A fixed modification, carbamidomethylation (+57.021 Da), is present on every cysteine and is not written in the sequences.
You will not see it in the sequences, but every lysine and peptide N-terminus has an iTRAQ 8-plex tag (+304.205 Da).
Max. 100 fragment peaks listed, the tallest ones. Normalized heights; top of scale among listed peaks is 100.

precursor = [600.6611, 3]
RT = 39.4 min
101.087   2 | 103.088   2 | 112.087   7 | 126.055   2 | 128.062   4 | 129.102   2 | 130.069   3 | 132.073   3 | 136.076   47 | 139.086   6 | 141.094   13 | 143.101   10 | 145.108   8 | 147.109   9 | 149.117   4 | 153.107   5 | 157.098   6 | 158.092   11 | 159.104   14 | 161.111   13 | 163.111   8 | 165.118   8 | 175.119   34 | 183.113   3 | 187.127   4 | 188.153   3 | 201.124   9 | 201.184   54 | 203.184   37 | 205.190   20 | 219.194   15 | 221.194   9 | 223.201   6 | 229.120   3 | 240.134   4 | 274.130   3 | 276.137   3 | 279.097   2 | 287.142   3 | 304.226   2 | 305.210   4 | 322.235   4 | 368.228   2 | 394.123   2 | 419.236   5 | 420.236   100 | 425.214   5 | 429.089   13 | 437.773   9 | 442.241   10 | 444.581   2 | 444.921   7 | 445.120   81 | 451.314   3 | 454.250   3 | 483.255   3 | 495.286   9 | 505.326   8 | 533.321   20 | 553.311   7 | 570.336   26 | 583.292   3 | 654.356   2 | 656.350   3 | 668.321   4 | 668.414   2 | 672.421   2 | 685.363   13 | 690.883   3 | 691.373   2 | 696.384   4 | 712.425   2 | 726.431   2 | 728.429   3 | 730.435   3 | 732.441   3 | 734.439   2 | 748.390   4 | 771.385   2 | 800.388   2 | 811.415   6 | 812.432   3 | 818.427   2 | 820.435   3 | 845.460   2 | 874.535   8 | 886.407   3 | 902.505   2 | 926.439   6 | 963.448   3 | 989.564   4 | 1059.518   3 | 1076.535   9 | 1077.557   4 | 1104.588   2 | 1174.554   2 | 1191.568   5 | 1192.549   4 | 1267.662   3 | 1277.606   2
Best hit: DLYDDKD[-18.0106]GLR
Confidence in the match: 0.85
Modifications: dehydration on D7 | Formula: C65[13C]14H126N20[15N]2O25 | Share of listed intensity explained: 36% | Bonds covered: 7 of 9 | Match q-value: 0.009
Marked peaks: 420.236 (b1) | 136.076 (imm. Y) | 175.119 (y1) | 533.321 (b2) | 158.092 (y1-NH3) | 442.241 (y4) | 437.773 (y5²⁺) | 495.286 (y6²⁺) | 505.326 (a2) | 874.535 (y5) | 112.087 (imm. R-NH3) | 926.439 (b5) | 811.415 (b4) | 425.214 (y4-NH3) | 305.210 (whole tag) | 989.564 (y6) | 696.384 (b3) | 748.390 (b8-NH3²⁺) | 812.432 (b4 iso1) | 690.883 (y9²⁺) | 1267.662 (y8) | 394.123 (YDD internal) | 1104.588 (y7) | 691.373 (y9²⁺ iso1)

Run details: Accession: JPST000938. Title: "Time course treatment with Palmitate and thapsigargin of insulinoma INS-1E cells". Organism of origin: Rattus rattus. Experimental condition: material: INS-1E insulinoma cells; strain: INS-1E. Proteolytic enzyme: trypsin. Mass spectrometer: LTQ Orbitrap Velos. Fragmentation method: HCD.